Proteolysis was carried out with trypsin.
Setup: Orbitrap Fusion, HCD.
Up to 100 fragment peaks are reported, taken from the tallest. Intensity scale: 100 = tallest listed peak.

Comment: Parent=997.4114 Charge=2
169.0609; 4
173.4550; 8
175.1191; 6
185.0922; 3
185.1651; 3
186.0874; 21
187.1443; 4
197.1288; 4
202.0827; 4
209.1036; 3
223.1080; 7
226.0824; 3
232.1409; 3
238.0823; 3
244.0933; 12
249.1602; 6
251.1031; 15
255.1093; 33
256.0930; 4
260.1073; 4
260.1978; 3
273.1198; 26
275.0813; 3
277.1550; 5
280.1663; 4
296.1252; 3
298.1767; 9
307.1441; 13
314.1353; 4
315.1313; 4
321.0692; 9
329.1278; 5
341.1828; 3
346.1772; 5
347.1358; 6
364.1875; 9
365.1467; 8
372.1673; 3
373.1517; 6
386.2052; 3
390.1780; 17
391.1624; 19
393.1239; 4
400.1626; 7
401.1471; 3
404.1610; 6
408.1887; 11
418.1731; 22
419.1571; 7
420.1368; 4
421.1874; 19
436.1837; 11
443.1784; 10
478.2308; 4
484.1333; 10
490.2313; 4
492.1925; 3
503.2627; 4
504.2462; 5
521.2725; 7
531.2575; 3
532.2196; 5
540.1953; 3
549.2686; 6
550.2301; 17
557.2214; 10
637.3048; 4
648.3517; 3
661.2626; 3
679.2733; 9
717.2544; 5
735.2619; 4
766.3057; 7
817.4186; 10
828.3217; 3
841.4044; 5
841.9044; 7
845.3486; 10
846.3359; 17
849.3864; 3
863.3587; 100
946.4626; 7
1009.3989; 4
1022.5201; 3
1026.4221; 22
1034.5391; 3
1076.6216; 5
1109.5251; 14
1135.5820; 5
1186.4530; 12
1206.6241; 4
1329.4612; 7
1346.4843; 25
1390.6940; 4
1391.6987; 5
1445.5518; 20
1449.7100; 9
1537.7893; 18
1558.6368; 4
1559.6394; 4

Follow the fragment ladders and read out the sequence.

The 2+ precursor ion, m/z 997.4114, has neutral mass 1992.808 Da.

y-ion ladder, read starting at the C-terminus, from H2O plus a proton (19.018):
y2 307.1441: +288.1263 = maybe C(+57.02) + K; order not shown
y3 421.1874: +114.0433 = N
y4 550.2301: +129.0427 = E
y5 679.2733: +129.0432 = E
y6 766.3057: +87.0324 = S
y7 863.3587: +97.0530 = P
y8 1026.4221: +163.0634 = Y
y9 1186.4530: +160.0309 = C(+57.02)
y10 1346.4843: +160.0313 = C(+57.02)
y11 1445.5518: +99.0675 = V
y12 1558.6368: +113.0850 = L/I
Delta mass, final y ion to intact peptide (MH+): 435.18 = unidentified residues

For the b series, read from the N-terminus and start from a proton (1.007):
b2 186.0874: +185.0801 = maybe A + N, or G + Q; order not shown
b3 273.1198: +87.0324 = S
b4 436.1837: +163.0639 = Y
b5 549.2686: +113.0849 = L/I

So far the sequence reads <gap 185.0801>SYLVC(cam)C(cam)YPSEEN<gap 288.1263>, with masses in place of the unread parts. Leu and Ile weigh the same, so both are written L.

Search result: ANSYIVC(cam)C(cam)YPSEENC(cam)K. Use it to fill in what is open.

185.0801: AN, 185.080 by calculation
288.1263: C(cam)K, 288.126 by calculation
Peptide mass: 1992.802 Da (calculated).

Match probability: 0.99
Fragment ions: {"b2-NH3": 169.0609, "PS internal": 185.0922, "b2": 186.0874, "NS internal": 202.0827, "SY-CO internal": 223.1080, "EN-H2O internal": 226.0824, "EN internal": 244.0933, "YI-CO internal": 249.1602, "SY internal": 251.1031, "b3-H2O": 255.1093, "b3-NH3": 256.0930, "VC(cam) internal": 260.1073, "b3": 273.1198, "NC(cam) internal": 275.0813, "YI internal": 277.1550, "PSE-H2O internal": 296.1252, "y2": 307.1441, "PSE internal": 314.1353, "C(cam)C(cam) internal": 321.0692, "SYI-H2O internal": 346.1772, "NSY-H2O internal": 347.1358, "SYI internal": 364.1875, "NSY internal": 365.1467, "y3-NH3": 404.1610, "a4": 408.1887, "b4-H2O": 418.1731, "b4-NH3": 419.1571, "VC(cam)C(cam) internal": 420.1368, "y3": 421.1874, "b4": 436.1837, "PSEE internal": 443.1784, "NSYI internal": 478.2308, "C(cam)C(cam)Y internal": 484.1333, "a5": 521.2725, "b5-H2O": 531.2575, "y4-H2O": 532.2196, "b5": 549.2686, "y4": 550.2301, "PSEEN internal": 557.2214, "y5-H2O": 661.2626, "y5": 679.2733, "PSEENC(cam) internal": 717.2544, "y6": 766.3057, "y7-H2O": 845.3486, "y7-NH3": 846.3359, "y7": 863.3587, "y8-NH3": 1009.3989, "y8": 1026.4221, "y9": 1186.4530, "y10-NH3": 1329.4612, "y10": 1346.4843, "y11": 1445.5518, "y12": 1558.6368, "y12+i": 1559.6394}